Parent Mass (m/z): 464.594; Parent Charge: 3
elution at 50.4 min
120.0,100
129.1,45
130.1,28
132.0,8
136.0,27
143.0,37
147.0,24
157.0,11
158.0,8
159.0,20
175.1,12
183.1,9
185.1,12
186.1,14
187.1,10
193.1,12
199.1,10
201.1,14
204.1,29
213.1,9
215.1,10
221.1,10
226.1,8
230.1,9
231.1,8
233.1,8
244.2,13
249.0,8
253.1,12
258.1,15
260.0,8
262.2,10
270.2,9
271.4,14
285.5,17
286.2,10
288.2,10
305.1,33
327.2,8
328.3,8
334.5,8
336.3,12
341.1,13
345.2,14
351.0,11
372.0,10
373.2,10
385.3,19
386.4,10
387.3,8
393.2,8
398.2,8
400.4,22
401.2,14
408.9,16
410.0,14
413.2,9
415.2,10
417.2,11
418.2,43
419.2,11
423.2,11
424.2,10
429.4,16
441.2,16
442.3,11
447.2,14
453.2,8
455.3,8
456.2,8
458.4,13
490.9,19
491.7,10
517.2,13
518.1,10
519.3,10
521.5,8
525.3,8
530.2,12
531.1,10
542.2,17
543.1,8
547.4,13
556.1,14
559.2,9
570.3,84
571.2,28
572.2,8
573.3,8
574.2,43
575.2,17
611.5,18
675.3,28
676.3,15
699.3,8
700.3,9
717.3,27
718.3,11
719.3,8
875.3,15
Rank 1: (+57.02)-IRNEFTGVLTGK (70%)
Observed mass: 1390.760 Da
Fragment assignments: 147.0 -> y1 | 204.1 -> y2 | 305.1 -> y3 | 418.2 -> y4 | 517.2 -> y5 | 574.2 -> y6 | 675.3 -> y7 | 611.5 -> y11^2 | 327.2 -> b2 | 441.2 -> b3 | 221.1 -> b3^2 | 570.3 -> b4 | 717.3 -> b5 | 875.3 -> b7 | 129.1 -> y1-H2O | 423.2 -> b3-H2O | 699.3 -> b5-H2O | 700.3 -> b5-NH3 | 143.0 -> a1 | 413.2 -> a3 | 120.0 -> immonium F | 419.2 -> y4 iso1 | 571.2 -> b4 iso1 | 575.2 -> y6 iso1 | 676.3 -> y7 iso1 | 718.3 -> b5 iso1

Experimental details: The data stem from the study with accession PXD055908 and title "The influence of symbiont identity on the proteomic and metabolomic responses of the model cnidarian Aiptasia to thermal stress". The material is from Exaiptasia diaphana. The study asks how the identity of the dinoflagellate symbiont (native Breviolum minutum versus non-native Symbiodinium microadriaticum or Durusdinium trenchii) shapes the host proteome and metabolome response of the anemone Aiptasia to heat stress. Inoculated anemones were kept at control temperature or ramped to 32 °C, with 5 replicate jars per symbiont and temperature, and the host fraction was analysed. Experimental condition: material: host tissue fraction (symbionts removed). The proteins underwent trypsin digestion. MS/MS on Orbitrap Fusion Lumos, fragmentation by HCD. Fragment m/z values are accurate only to about 0.5.